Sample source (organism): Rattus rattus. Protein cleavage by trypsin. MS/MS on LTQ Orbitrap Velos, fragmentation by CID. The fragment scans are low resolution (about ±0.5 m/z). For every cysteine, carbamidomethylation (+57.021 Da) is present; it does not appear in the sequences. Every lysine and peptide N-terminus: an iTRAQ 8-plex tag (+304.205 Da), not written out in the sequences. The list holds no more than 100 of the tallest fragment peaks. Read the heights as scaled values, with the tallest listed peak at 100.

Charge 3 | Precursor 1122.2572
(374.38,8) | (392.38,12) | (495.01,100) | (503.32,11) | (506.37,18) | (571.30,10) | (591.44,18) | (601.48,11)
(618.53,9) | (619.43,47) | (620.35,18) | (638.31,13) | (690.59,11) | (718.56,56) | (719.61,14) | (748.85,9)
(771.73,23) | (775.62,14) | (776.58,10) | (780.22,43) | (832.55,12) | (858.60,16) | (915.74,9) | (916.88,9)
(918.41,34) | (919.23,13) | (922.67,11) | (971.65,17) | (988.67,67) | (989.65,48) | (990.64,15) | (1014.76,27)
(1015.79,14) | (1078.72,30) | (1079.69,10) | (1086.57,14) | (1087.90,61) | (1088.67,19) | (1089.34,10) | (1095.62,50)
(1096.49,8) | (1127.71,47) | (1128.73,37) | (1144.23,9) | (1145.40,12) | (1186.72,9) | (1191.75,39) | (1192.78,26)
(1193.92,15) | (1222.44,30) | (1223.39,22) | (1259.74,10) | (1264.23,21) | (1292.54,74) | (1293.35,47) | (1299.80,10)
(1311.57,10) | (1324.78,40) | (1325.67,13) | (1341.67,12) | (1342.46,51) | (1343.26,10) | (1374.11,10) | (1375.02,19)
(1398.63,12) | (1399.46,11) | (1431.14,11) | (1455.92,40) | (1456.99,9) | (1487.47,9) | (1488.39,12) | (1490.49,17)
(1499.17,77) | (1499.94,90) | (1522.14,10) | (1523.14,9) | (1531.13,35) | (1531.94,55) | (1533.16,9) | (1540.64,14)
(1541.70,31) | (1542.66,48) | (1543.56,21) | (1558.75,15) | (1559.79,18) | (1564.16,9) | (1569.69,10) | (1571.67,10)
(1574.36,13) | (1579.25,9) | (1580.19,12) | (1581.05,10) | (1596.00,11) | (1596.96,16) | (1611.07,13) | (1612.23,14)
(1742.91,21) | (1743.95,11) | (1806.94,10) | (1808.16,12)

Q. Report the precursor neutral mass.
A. 3363.750 Da, from (m/z − 1.00728) × 3.

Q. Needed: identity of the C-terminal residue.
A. R = arginine.

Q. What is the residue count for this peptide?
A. A total of 29 residues.

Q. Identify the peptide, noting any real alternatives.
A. SNLVGM[Oxidation]GVIPLEYLPGETADSLGLTGRER - 0.99

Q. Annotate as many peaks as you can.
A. 392.38 = b1; 495.01 = y9^2+; 506.37 = b2; 591.44 = a3; 601.48 = b3-H2O or y5-NH3; 618.53 = y5; 619.43 = b3; 620.35 = b3 iso1; 690.59 = a4; 718.56 = b4; 719.61 = b4 iso1; 775.62 = b5; 780.22 = y15^2+; 918.41 = y17^2+; 922.67 = b6; 971.65 = y9-NH3; 988.67 = y9; 989.65 = y9 iso1; 1078.72 = b8; 1079.69 = b8 iso1; 1087.90 = y20^2+; 1144.23 = y21^2+; 1191.75 = b9; 1192.78 = b9 iso1; 1222.44 = y23^2+; 1374.11 = y26^2+ or b24^2+; 1487.47 = y28^2+; 1531.13 = b27^2+ or b12; 1558.75 = y15; 1596.00 = b28^2+

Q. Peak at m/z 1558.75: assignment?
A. The peak at m/z 1558.75 is assigned to y15, which represents the last 15 residues (PGETADSLGLTGRER), charge 1+.

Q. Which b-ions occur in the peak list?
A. b1, b2, b3, b4, b5, b6, b8, b9 and b28.

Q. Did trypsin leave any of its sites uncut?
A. 1; cleavage was missed after R27.